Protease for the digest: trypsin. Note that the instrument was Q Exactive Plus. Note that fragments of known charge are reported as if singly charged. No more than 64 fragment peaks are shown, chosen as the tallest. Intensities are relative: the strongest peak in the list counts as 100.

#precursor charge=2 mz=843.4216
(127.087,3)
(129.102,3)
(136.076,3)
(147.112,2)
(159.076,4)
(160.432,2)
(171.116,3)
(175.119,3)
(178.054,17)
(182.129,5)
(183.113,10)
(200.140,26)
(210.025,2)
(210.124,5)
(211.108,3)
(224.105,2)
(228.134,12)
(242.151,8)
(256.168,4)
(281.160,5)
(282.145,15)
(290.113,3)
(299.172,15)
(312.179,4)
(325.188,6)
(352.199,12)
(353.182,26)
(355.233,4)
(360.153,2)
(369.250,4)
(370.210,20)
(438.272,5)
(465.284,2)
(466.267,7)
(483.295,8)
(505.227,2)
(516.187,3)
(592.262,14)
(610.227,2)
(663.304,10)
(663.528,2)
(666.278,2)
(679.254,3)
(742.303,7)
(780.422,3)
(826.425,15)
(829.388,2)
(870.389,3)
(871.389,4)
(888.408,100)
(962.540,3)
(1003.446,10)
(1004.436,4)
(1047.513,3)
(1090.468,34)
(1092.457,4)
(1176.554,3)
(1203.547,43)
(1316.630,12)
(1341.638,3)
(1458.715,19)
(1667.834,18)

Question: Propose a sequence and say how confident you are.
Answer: QVAAILSDPQASENDK
Conf.: 99%

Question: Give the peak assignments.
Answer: 129.10 = y1-18, 147.11 = y1, 159.08 = int. AS, 200.14 = a2, 210.12 = b2-18, 211.11 = b2-17, 228.13 = b2, 242.15 = int. VAA, 256.17 = int. AAI, 281.16 = b3-18, 282.15 = b3-17, 299.17 = b3, 352.20 = b4-18, 353.18 = b4-17, 355.23 = int. VAAI, 369.25 = int. AAIL, 370.21 = b4, 465.28 = b5-18, 466.27 = b5-17, 483.30 = b5, 505.23 = y4, 592.26 = y5, 663.30 = y6, 780.42 = b8-18, 870.39 = y8-18, 871.39 = y8-17, 888.41 = y8, 1003.45 = y9, 1090.47 = y10, 1203.55 = y11, 1316.63 = y12, 1458.72 = y14